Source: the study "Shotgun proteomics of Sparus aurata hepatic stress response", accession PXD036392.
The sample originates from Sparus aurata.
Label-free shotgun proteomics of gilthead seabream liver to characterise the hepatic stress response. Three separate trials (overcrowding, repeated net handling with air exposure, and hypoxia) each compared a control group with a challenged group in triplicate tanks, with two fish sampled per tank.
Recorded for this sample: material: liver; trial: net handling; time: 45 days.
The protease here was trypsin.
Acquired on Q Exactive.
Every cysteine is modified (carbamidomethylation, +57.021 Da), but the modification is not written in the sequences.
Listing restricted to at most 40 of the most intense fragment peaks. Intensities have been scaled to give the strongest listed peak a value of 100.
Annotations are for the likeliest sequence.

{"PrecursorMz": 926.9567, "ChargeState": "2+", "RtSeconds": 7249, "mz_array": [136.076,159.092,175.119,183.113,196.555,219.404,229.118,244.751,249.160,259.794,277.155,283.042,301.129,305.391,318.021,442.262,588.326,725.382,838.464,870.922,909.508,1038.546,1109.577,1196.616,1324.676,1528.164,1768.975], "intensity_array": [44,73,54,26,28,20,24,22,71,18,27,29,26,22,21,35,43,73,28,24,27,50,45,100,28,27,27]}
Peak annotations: 175.119 (y1 +R); 588.326 (y4 +NWI); 725.382 (y5 +H); 838.464 (y6 +L); 909.508 (y7 +A); 1038.546 (y8 +E); 1109.577 (y9 +A); 1196.616 (y10 +S); 1324.676 (y11 +Q); 229.118 (b2 +ID); 301.129 (internal WN); 159.092 (imm(W))
Possible identities:
- IDWNQSAEALHNWIR, high
Mods: none; Matched intensity: 57%; Backbone bonds with an ion: 10 of 14; Measured neutral mass: 1851.899 Da